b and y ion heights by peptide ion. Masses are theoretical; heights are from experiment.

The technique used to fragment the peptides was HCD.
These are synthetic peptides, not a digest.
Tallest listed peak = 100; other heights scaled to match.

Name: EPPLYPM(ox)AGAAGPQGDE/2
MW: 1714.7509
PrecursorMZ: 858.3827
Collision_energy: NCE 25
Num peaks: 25
148.060 24 y1+
227.103 4 b2+
263.087 11 y2+
320.109 16 y3+
324.155 4 b3+
437.239 15 b4+
448.167 7 y4+
545.220 74 y5+
600.303 85 b5+
602.242 100 y6+
673.279 43 y7+
697.356 2 b6+
744.316 8 y8+
801.337 15 y9+
844.391 7 b7+
872.374 12 y10+
915.428 16 b8+
972.450 9 b9+
1043.487 38 b10+
1114.524 64 b11+
1116.463 83 y12+
1171.545 45 b12+
1279.526 12 y13+
1396.657 10 b14+
1453.678 3 b15+

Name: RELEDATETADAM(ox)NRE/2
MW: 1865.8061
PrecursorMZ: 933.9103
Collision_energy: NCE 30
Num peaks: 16
148.060 7 y1+
286.151 6 b2+
418.204 7 y3+
528.278 17 b4+
636.277 72 y5+
643.305 95 b5+
751.304 6 y6+
815.389 6 b7+
822.341 5 y7+
860.384 16 b15++
923.389 7 y8+
944.432 16 b8+
1045.480 6 b9+
1116.517 7 b10+
1224.516 33 y11+
1231.544 100 b11+

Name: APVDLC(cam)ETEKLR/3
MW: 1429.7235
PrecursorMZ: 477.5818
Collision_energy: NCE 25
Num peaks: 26
169.097 16 b2+
175.119 3 y1+
208.653 1 y3++
268.166 3 b3+
273.174 1 y4++
288.203 2 y2+
323.698 3 y5++
383.193 2 b4+
388.219 1 y6++
416.298 3 y3+
468.234 10 y7++
496.277 1 b5+
524.776 19 y8++
545.341 3 y4+
572.271 1 b10++
582.290 73 y9++
631.824 100 y10++
646.388 5 y5+
656.307 1 b6+
680.350 29 y11++
775.431 4 y6+
785.350 1 b7+
935.461 4 y7+
1015.440 1 b9+
1048.546 1 y8+
1163.573 1 y9+

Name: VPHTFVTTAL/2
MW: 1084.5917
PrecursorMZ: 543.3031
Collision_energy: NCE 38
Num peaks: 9
132.102 100 y1+
197.128 40 b2+
203.139 43 y2+
291.655 4 b5++
334.187 23 b3+
435.235 15 b4+
582.303 65 b5+
681.372 23 b6+
782.420 6 b7+

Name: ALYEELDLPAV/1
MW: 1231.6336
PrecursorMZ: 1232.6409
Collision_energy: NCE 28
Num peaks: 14
185.128 2 b2+
286.176 20 y3+
348.192 8 b3+
399.260 10 y4+
477.234 16 b4+
514.287 2 y5+
606.277 33 b5+
627.371 2 y6+
719.361 25 b6+
756.414 2 y7+
834.388 100 b7+
947.472 27 b8+
1044.525 2 b9+
1115.562 1 b10+